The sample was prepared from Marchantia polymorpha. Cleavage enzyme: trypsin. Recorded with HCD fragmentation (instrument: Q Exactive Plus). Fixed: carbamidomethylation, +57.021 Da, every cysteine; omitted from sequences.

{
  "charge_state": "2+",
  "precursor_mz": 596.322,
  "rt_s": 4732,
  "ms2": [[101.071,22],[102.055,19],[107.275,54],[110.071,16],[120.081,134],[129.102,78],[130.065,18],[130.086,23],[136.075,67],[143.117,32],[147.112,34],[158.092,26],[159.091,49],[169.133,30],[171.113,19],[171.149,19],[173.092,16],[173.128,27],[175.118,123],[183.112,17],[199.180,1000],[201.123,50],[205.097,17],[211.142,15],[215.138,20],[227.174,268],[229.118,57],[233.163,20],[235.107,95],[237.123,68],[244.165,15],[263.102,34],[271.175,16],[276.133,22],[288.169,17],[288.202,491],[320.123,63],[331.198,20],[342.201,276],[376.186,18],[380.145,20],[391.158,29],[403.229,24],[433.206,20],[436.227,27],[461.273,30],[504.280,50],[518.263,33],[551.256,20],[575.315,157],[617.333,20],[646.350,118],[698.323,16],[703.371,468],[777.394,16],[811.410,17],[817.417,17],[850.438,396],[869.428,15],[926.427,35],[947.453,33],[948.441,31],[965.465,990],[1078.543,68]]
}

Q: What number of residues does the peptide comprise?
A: The peptide has 11 residues.

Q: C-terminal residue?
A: Arginine, i.e. R.

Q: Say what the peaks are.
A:
mz,ion
175.118,y1+
288.202,y2+
403.229,y3+
504.280,y4+
575.315,y5+
646.350,y6+
703.371,y7+
850.438,y8+
965.465,y9+
1078.543,y10+
227.174,b2+
342.201,b3+
617.333,b6+
158.092,y1-NH3+
271.175,y2-NH3+
947.453,y9-H2O+
948.441,y9-NH3+
199.180,a2+
173.092,int AT
201.123,int ID-CO
205.097,int FG
229.118,int ID
235.107,int DF-CO
263.102,int DF
276.133,int FGA
320.123,int DFG
376.186,int IDF
391.158,int DFGA
433.206,int IDFG
120.081,Imm-F

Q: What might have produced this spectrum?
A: LIDFGAATDLR
Est. probability: 0.99

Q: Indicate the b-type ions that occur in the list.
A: b2, b3 and b6.

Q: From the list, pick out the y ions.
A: y1, y2, y3, y4, y5, y6, y7, y8, y9 and y10.

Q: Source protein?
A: Protein kinase domain-containing protein (AXG93_1543s1170, A0A176VYQ2), residues 359 to 369; the same sequence is also encoded elsewhere (other genes: 1).